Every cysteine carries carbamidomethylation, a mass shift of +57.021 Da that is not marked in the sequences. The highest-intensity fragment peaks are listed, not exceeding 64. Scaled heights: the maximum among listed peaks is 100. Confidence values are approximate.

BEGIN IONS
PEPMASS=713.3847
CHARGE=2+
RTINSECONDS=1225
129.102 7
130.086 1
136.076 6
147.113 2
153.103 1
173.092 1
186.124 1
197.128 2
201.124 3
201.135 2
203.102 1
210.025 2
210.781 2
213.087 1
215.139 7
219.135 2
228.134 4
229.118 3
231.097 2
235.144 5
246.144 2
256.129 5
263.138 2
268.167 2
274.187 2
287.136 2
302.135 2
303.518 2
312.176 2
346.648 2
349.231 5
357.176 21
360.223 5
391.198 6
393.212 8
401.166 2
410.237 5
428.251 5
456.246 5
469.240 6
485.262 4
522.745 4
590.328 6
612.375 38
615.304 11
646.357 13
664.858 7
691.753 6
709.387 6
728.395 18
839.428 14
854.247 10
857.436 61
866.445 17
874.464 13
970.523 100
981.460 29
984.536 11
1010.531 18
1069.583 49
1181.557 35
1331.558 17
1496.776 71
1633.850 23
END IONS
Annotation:
mz,ion
147.113,y1
615.304,y6
728.395,y7
857.436,y8
970.523,y9
1069.583,y10
229.118,b2
357.176,b3
456.246,b4
129.102,y1-H2O
130.086,y1-NH3
839.428,y8-H2O
590.328,y11-H2O²⁺
201.124,a2
428.251,a4
186.124,internal GK
228.134,internal QV
Sequences that fit:
- LDQVIELN(-17.03)GGKEK: 60%
- none of these: 40%

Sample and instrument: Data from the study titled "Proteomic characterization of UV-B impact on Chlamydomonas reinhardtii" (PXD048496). Species sampled: Chlamydomonas reinhardtii. Sample details: material: cells, membrane-enriched pellet; treatment: control (UV-B blocked); time: 16 h; medium: High Salt Medium. Peptides were generated by digestion with trypsin. Tandem mass spectra were obtained on Q Exactive HF.